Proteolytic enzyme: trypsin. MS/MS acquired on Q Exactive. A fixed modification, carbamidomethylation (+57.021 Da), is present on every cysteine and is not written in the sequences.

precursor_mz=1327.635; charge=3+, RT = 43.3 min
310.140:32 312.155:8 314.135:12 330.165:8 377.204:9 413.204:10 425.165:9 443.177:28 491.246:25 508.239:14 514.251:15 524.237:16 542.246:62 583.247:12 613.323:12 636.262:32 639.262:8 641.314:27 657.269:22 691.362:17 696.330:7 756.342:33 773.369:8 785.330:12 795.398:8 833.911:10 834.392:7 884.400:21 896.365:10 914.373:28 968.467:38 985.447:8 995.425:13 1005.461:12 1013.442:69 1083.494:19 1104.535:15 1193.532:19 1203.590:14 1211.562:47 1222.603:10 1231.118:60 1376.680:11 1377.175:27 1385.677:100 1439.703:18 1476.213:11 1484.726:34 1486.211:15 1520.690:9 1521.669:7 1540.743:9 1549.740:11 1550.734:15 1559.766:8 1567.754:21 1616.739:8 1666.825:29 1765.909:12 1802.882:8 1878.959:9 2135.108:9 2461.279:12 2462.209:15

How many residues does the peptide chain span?
Residues: 36.

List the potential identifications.
VPDTEVDQEPTPPDPNDQQLVVQLDKDGGYSINTEK (98%)

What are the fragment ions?
y25++ = 1385.68, b9 = 1013.44, b5 = 542.25, y22++ = 1231.12, y9 = 968.47, y27++ = 1484.73, b7 = 756.34, int PPDPND = 636.26, int PPD = 310.14, y15 = 1666.83, int PDTE = 443.18, y25-NH3++ = 1377.18, b6 = 641.31, y4 = 491.25, int PDTEVD = 657.27, b8 = 884.40, y14 = 1567.75, b11-H2O = 1193.53, y10 = 1083.49, y13 = 1439.70, y6 = 691.36, b5-H2O = 524.24, y14-NH3 = 1550.73, a5 = 514.25, int PTPPD = 508.24, b9-H2O = 995.43, y16 = 1765.91, int PDT = 314.14, a6 = 613.32, int PNDQQ = 583.25, y14-H2O = 1549.74, y27-NH3++ = 1476.21, y25-H2O++ = 1376.68, y15++ = 833.91, y22-NH3++ = 1222.60, b4 = 413.20, y28-NH3++ = 1540.74, y3 = 377.20, b14 = 1520.69, y19 = 2135.11, y17 = 1878.96, b3 = 312.16, a9 = 985.45, int TEV = 330.17, int PNDQQL = 696.33

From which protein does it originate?
Biopolymer transport protein, ExbD/TolR family (MXAN_1446, Q1DCC0), residues 51 to 86.

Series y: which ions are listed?
y3, y4, y6, y9, y10, y13, y14, y15, y16, y17, y19, y22, y25 and y27.

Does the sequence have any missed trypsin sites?
The enzyme failed to cut after K26, giving a count of 1.

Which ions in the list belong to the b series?
b3, b4, b5, b6, b7, b8, b9 and b14.